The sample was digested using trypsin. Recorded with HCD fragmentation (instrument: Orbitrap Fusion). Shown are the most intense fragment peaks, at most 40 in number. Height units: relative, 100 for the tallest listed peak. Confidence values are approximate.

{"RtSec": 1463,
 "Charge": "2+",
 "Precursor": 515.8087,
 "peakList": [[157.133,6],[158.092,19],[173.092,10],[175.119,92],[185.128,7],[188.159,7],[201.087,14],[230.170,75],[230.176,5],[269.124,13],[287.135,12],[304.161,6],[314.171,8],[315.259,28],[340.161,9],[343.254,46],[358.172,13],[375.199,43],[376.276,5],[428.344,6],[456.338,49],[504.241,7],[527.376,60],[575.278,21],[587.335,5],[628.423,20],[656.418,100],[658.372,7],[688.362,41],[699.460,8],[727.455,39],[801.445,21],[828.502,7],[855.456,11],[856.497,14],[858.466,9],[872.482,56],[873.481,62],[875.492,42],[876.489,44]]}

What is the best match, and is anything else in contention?
[TMT6plex]-LLAEAER
Confidence in the match: 0.90
Close rivals: [TMT6plex]-ILAEAER (confidence 0.10)

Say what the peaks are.
internal-LA-CO (157.133); y1-NH3 (158.092); internal-AE-CO (173.092); y1 (175.119); internal-LA (185.128); internal-AE (201.087); intact tag (230.170); y2-NH3 (287.135); y2 (304.161); internal-LAE (314.171); a1 (315.259); b1 (343.254); y3-NH3 (358.172); y3 (375.199); a2 (428.344); b2 (456.338); y4 (504.241); b3 (527.376); y5 (575.278); a4 (628.423); b4 (656.418); y6 (688.362); a5 (699.460); b5 (727.455); a6 (828.502); b6 (856.497)

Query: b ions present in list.
b1, b2, b3, b4, b5 and b6.

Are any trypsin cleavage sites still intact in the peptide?
None present.